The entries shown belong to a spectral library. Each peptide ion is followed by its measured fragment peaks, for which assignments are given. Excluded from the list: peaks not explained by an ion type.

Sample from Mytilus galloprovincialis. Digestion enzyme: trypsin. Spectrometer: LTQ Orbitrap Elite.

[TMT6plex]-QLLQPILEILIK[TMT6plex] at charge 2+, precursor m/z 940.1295
230.172 67 intact tag
324.230 14 int PIL
330.236 30 a_1
339.207 5 int LQP
356.221 5 int ILE
358.231 100 b_1
376.279 34 y_1
443.321 15 a_2
453.274 24 int PILE
471.315 70 b_2
489.363 15 y_2
556.404 9 a_3
566.355 8 int PILEI
584.401 59 b_3
602.447 16 y_3
684.468 19 a_4
712.460 54 b_4
715.529 9 y_4
844.574 13 y_5
1035.674 8 b_7
1167.789 17 y_8
Conf.: near certain